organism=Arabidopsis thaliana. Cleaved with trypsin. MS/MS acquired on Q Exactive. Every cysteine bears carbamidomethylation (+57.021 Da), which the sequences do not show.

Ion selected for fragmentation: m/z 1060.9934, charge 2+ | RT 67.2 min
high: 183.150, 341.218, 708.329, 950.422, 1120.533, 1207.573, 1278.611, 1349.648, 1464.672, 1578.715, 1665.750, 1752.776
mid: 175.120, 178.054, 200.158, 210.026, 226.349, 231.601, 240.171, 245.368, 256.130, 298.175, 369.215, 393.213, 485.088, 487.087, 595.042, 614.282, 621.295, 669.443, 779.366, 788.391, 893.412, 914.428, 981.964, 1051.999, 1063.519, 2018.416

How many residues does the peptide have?
The peptide is 24 residues long.

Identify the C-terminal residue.
It is arginine (R).

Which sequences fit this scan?
TGPISSNDAASGLGNASSGGSSAR - 0.99

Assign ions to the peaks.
{"1207.573": "y14", "1752.776": "y20", "1278.611": "y15", "1349.648": "y16", "1120.533": "y13", "1665.750": "y19", "341.218": "a4", "1578.715": "y18", "708.329": "y8", "1464.672": "y17", "981.964": "y22(2+)", "256.130": "b3", "893.412": "y10", "779.366": "y9", "1063.519": "y12", "621.295": "y7", "175.120": "y1", "369.215": "b4", "1051.999": "prec-H2O(2+)", "914.428": "b10", "298.175": "PIS internal", "614.282": "PISSND internal"}

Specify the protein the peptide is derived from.
DEAD-box ATP-dependent RNA helicase 46 (RH46, Q9LYJ9), residues 104 to 127; the same sequence is also encoded elsewhere (other genes: 4).

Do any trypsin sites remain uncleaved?
None were missed.

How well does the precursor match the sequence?
The calculated m/z equals 1060.9938; accordingly, the error equals -0.4 ppm.